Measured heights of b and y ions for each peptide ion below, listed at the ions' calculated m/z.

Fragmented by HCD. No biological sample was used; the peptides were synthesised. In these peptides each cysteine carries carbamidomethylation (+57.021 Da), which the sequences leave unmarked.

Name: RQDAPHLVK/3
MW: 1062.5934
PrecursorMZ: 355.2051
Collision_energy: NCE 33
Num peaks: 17
147.113 230 y1+
200.601 30 b3++
236.119 50 b4++
246.181 90 y2+
248.666 30 y4++
284.646 30 b5++
285.167 170 b2+
297.192 70 y5++
353.175 410 b6++
359.265 80 y3+
400.194 999 b3+
409.717 40 b7++
471.231 769 b4+
496.324 80 y4+
568.284 250 b5+
593.377 50 y5+
705.343 160 b6+

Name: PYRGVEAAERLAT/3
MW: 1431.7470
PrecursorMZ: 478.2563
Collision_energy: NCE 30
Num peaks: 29
120.066 320 y1+
191.103 60 y2+
209.116 20 b3++
237.627 60 b4++
261.123 10 b2+
287.161 240 b5++
330.687 30 y6++
351.682 689 b6++
366.206 10 y7++
387.201 450 b7++
417.224 40 b3+
422.719 50 b8++
460.288 160 y4+
474.246 60 b4+
487.241 10 b9++
565.291 260 b10++
573.314 300 b5+
586.823 160 y11++
589.330 539 y5+
621.833 190 b11++
657.352 470 b12++
660.367 789 y6+
668.354 999 y12++
702.357 400 b6+
731.405 529 y7+
773.394 230 b7+
844.431 40 b8+
860.447 120 y8+
1016.537 10 y10+

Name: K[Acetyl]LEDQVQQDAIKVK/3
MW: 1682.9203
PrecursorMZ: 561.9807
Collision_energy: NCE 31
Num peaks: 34
147.113 190 y1+
246.181 180 y2+
279.702 20 y5++
284.197 350 b2+
328.666 90 b5++
337.216 40 y6++
374.276 330 y3+
378.200 90 b6++
401.245 50 y7++
413.239 230 b3+
442.230 40 b7++
465.274 70 y8++
487.360 170 y4+
506.259 20 b8++
514.809 70 y9++
528.266 270 b4+
558.397 320 y5+
563.772 10 b9++
578.838 80 y10++
599.291 10 b10++
636.351 170 y11++
656.325 999 b5+
673.424 569 y6+
700.873 619 y12++
755.393 330 b6+
757.415 300 y13++
801.483 689 y7+
883.452 70 b7+
929.541 480 y8+
1028.610 120 y9+
1126.537 10 b9+
1197.575 10 b10+
1271.695 10 y11+
1310.659 10 b11+

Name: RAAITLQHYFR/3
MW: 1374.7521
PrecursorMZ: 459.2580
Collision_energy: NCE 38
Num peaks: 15
175.119 539 y1+
228.146 40 b2+
257.161 50 b5++
299.183 490 b3+
311.658 310 y4++
322.187 380 y2+
412.267 689 b4+
485.251 999 y3+
513.314 989 b5+
622.310 939 y4+
626.398 370 b6+
750.368 350 y5+
754.457 330 b7+
863.452 100 y6+
964.500 50 y7+

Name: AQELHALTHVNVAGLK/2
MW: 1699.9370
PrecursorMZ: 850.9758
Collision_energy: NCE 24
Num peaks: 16
317.218 250 y3+
329.146 250 b3+
388.255 250 y4+
579.289 500 b5+
630.365 749 y12++
650.326 749 b6+
686.907 500 y13++
721.381 749 b14++
751.428 500 y14++
763.410 500 b7+
777.923 749 b15++
837.494 250 y8+
938.542 749 y9+
1051.626 500 y10+
1122.663 999 y11+
1259.722 500 y12+

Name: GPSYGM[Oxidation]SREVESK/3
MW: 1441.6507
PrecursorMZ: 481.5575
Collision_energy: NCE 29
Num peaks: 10
147.113 80 y1+
155.081 250 b2+
234.145 290 y2+
242.114 100 b3+
363.187 20 y3+
462.256 20 y4+
491.237 50 y8++
519.748 410 y9++
601.280 400 y10++
644.796 999 y11++

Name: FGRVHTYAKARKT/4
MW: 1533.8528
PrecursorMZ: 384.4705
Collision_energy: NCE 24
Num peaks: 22
120.066 44 y1+
238.153 44 y4++
299.166 333 b5++
302.200 22 y5++
313.519 44 y8+++
337.719 111 y6++
349.690 133 b6++
359.205 311 y9+++
361.198 22 b3+
419.251 222 y7++
429.907 67 b11+++
431.222 67 b7++
444.262 44 y11+++
463.269 999 y12+++
466.741 67 b8++
469.775 466 y8++
472.605 444 b12+++
475.299 155 y4+
538.304 22 y9++
597.326 67 b5+
603.394 67 y5+
674.431 89 y6+

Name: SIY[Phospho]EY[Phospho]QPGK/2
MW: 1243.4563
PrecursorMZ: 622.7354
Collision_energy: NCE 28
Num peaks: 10
147.113 150 y1+
201.123 290 b2+
204.134 40 y2+
301.187 380 y3+
444.153 140 b3+
522.677 40 y7++
579.219 40 y8++
672.275 130 y5+
801.318 160 y6+
1044.348 999 y7+

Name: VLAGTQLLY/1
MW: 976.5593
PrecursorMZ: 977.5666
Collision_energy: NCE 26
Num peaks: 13
213.160 40 b2+
284.197 30 b3+
295.165 20 y2+
341.218 50 b4+
408.249 20 y3+
442.266 80 b5+
536.308 100 y4+
570.325 470 b6+
683.409 999 b7+
694.377 20 y6+
765.414 110 y7+
796.493 519 b8+
878.498 10 y8+

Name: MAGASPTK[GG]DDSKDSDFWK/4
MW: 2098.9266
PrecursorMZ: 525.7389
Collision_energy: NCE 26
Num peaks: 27
147.113 80 y1+
203.085 330 b2+
260.106 40 b3+
331.143 30 b4+
333.192 30 y2+
418.175 80 b5+
463.224 20 y7++
480.261 130 y3+
495.560 30 y11+++
506.740 639 y8++
515.228 30 b6+
544.737 40 b10++
561.593 709 y13+++
564.254 100 y9++
590.604 539 y14+++
614.283 100 y15+++
621.767 200 y10++
633.290 609 y16+++
656.969 999 y17+++
682.320 60 y5+
742.836 330 y11++
793.360 320 y12++
797.346 150 y6+
841.886 969 y13++
885.402 370 y14++
920.921 60 y15++
949.432 50 y16++

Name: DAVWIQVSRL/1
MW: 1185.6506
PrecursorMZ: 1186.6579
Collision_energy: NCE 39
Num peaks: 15
187.071 320 b2+
286.140 999 b3+
288.203 40 y2+
375.235 90 y3+
472.219 869 b4+
474.303 70 y4+
585.303 290 b5+
602.362 130 y5+
713.362 100 b6+
715.446 50 y6+
812.430 40 b7+
901.525 40 y7+
1000.594 40 y8+
1055.563 130 b9+
1071.631 549 y9+

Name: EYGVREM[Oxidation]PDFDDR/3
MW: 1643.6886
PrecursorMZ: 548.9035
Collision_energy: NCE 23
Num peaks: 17
175.119 50 y1+
276.624 20 y4++
290.146 170 y2+
293.113 50 b2+
382.664 519 y6++
405.173 110 y3+
456.182 40 y7++
520.703 30 y8++
552.241 440 y4+
598.754 559 y9++
648.288 80 y10++
667.268 110 y5+
676.799 999 y11++
758.330 70 y12++
764.321 699 y6+
881.382 20 b7+
911.356 20 y7+

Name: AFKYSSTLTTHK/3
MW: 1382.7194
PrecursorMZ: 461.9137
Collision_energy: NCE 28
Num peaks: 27
147.113 60 y1+
219.113 100 b2+
243.637 100 y4++
284.172 170 y2+
299.155 10 b5++
300.179 120 y5++
347.208 20 b3+
350.703 80 y6++
385.219 200 y3+
394.219 30 y7++
437.735 30 y8++
486.267 999 y4+
500.261 30 b9++
510.271 80 b4+
519.267 140 y9++
583.314 500 y10++
597.303 90 b5+
599.351 470 y5+
619.314 20 b11++
656.848 150 y11++
684.335 100 b6+
700.399 120 y6+
785.383 230 b7+
787.431 80 y7+
874.463 90 y8+
898.467 20 b8+
1037.526 110 y9+

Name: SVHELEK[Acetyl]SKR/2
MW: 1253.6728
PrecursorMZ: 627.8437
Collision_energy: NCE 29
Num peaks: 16
175.119 90 y1+
324.167 160 b3+
390.246 30 y3+
453.209 100 b4+
534.793 999 y8++
560.352 50 y4+
566.293 40 b5+
584.328 40 y9++
689.394 110 y5+
695.336 30 b6+
802.478 200 y6+
865.441 10 b7+
931.521 280 y7+
952.473 10 b8+
1068.580 70 y8+
1080.568 10 b9+